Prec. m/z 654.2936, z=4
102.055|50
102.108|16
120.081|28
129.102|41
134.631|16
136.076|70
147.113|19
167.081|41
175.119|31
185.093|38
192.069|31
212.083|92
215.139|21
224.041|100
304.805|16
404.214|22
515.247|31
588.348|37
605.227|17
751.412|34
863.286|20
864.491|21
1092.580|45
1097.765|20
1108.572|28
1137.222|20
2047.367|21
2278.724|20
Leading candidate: YGHNEM[Oxidation]DEPSTTQPM[Oxidation]LYDAVRK (highly likely, 90%)
Mods: oxidation on M6 and oxidation on M15
Chemical formula: C110H168N30O40S2
Calculated mass: 2613.1476 Da
Intensity explained: 37%
Source protein: 2-oxoglutarate dehydrogenase E1 component (odhA, P23129)
Location: 463-484
Species: Bacillus subtilis
Observed mass: 2613.145 Da
Residues whose order the peaks leave open: Y1-D7, E8-Q13, P14-M15, D18-R21
Ions assigned:
imm. E: 102.055
y1-H2O: 129.102
imm. Y: 136.076
y1: 147.113
int PSTTQ: 515.247
y5: 588.348
y6: 751.412
b7: 863.286
y7: 864.491
y9: 1108.572

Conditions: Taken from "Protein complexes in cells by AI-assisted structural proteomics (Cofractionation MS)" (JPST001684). Sample source (organism): Bacillus subtilis subsp. subtilis str. 168. Sample conditions: strain: 168. Proteolysis was carried out with trypsin. Measurements were performed with Q Exactive as the instrument.